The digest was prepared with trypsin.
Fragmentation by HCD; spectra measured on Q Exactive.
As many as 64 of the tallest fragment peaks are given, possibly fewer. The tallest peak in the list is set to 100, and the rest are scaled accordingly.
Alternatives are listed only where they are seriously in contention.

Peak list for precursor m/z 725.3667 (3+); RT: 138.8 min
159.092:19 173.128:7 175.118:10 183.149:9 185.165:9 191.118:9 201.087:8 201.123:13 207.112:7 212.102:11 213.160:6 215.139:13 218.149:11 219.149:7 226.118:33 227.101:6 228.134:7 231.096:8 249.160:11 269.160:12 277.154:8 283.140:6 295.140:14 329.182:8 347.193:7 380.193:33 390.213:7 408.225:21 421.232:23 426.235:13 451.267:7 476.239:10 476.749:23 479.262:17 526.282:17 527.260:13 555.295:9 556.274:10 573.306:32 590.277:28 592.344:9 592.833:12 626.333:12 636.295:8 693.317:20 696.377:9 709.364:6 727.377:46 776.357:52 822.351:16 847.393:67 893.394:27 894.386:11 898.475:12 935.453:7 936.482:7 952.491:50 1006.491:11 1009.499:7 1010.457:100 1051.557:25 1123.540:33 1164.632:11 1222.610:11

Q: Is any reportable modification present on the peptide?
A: Nope.

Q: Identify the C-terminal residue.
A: Lysine, i.e. K.

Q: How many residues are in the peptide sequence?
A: A total of 19 residues.

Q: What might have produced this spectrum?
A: NPTIFPGPQVLYAWNEEAK
Assignment confidence: 95%
Lower-ranked matches: nothing close

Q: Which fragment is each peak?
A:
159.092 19 W immonium
173.128 7 ?
175.118 10 ?
183.149 9 ?
185.165 9 internal VL-CO
191.118 9 ?
201.087 8 internal EA
201.123 13 y2-NH3+
207.112 7 ?
212.102 11 b2+
213.160 6 internal VL
215.139 13 internal TI
218.149 11 y2+
219.149 7 ?
226.118 33 internal PQ
227.101 6 ?
228.134 7 internal QV
231.096 8 ?
249.160 11 internal LY-CO
269.160 12 ?
277.154 8 internal LY
283.140 6 internal GPQ
295.140 14 b3-H2O+
329.182 8 y3-H2O+
347.193 7 y3+
380.193 33 internal PGPQ
390.213 7 ?
408.225 21 b4-H2O+
421.232 23 ?
426.235 13 b4+
451.267 7 ?
476.239 10 y4+
476.749 23 ?
479.262 17 internal PGPQV
526.282 17 ?
527.260 13 ?
555.295 9 b5-H2O+
556.274 10 b5-NH3+
573.306 32 b5+
590.277 28 y5+
592.344 9 internal PGPQVL
592.833 12 ?
626.333 12 ?
636.295 8 ?
693.317 20 ?
696.377 9 ?
709.364 6 b7-H2O+
727.377 46 b7+
776.357 52 y6+
822.351 16 ?
847.393 67 y7+
893.394 27 ?
894.386 11 ?
898.475 12 ?
935.453 7 b9-NH3+
936.482 7 ?
952.491 50 b9+
1006.491 11 ?
1009.499 7 ?
1010.457 100 y8+
1051.557 25 b10+
1123.540 33 y9+
1164.632 11 b11+
1222.610 11 y10+

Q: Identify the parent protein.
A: Carbon monoxide dehydrogenase (aq_1192, O67252), residues 53 to 71.

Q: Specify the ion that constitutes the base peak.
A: The annotation at m/z 1010.457 is y8+, which stands for the last 8 residues (YAWNEEAK), charge 1+.